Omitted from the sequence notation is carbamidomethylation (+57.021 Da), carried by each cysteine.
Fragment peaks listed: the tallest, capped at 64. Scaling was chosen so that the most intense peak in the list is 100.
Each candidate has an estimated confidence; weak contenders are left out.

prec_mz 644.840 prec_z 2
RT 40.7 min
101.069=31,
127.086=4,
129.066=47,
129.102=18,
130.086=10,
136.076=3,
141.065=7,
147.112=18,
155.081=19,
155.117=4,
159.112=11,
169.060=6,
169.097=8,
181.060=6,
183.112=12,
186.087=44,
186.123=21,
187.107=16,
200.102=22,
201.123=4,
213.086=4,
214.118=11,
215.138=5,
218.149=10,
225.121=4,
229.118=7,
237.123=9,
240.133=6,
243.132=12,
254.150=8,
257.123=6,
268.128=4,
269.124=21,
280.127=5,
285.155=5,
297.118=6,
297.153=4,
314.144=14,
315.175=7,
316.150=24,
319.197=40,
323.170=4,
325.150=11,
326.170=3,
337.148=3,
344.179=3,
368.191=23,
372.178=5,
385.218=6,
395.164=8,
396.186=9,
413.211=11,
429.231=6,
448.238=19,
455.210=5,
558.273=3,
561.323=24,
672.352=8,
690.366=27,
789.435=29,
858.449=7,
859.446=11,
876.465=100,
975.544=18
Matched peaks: y1 +K at 147.112; y2 +A at 218.149; y3 +T at 319.197; y4 +E at 448.238; y5 +L at 561.323; y6 +E at 690.366; y7 +V at 789.435; y8 +S at 876.465; b2 +GA at 129.066; b3 +A at 200.102; b4 +N at 314.144; b5 +V at 413.211; y1-18 at 129.102; y1-17 at 130.086; y2-17 at 201.123; y6-18 at 672.352; y8-18 at 858.449; y8-17 at 859.446; b4-17 at 297.118; b5-17 at 396.186; a2 at 101.069; a5 at 385.218; int(VS-28) at 159.112; int(VS-18) at 169.097; int(AN) at 186.087; int(NV-28) at 186.123; int(VS) at 187.107; int(NV) at 214.118; int(EL-28) at 215.138; int(EL-18) at 225.121; int(VE) at 229.118; int(EL) at 243.132; int(AAN) at 257.123; int(ANV) at 285.155; int(SVE) at 316.150; int(LET-18) at 326.170; int(LET) at 344.179; int(ELE) at 372.178; int(SVEL) at 429.231
Match: GAANVSVELETAK, 0.99
Modifications: none
Chemical formula: C54H93N15O21
Calculated mass: 1287.6670 Da
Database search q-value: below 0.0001
Source protein: Flavodoxin-like domain-containing protein (HMPREF9195_00588, A0AA87THD1)
Position in protein: 94-106
Neutral mass: 1287.665 Da

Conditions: Sample conditions: material: cell pellet. Cleaved with trypsin. Mass spectrometer: Q Exactive.